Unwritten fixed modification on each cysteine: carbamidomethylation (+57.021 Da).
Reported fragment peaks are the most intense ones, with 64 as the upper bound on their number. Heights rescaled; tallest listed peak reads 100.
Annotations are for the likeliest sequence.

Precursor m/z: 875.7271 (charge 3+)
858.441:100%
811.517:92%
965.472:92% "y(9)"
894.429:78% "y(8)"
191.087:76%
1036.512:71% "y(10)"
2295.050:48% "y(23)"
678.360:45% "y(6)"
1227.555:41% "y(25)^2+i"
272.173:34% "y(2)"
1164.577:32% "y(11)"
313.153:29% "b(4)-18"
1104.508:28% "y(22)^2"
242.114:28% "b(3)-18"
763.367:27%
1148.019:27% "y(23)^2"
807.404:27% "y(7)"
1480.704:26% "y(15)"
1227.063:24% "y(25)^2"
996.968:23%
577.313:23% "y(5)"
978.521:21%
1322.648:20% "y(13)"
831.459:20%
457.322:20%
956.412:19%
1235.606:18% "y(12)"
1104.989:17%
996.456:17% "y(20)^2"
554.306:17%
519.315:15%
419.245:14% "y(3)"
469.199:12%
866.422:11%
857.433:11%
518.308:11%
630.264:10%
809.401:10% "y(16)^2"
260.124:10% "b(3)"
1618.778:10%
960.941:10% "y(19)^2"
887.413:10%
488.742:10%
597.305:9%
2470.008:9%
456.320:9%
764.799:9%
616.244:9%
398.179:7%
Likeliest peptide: TASASSEATSDHSASAQAASETSAFPR
Estimated probability: 99%
PTMs: none | Formula: C105H165N33O46 | Monoisotopic mass: 2624.1586 Da | Error: +0.3 ppm | Intensity explained: 56% | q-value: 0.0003 | Species: Streptomyces rimosus | Precursor neutral mass: 2624.159 Da | Order not fixed by the main ion series: T1-A2, S6-E7, T9-D11, S13-A14, S23-A24, P26-R27

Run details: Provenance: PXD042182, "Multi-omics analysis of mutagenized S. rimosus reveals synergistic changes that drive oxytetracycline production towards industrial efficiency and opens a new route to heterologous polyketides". The origin of the sample is Streptomyces rimosus subsp. rimosus. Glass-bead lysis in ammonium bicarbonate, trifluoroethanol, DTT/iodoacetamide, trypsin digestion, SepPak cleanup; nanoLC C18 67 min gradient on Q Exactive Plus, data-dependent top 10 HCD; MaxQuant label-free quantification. The sample: material: cells. The protein sample was treated with trypsin for digestion. The peak lists were processed by MaxQuant, which moves fragments of known charge to their 1+ m/z.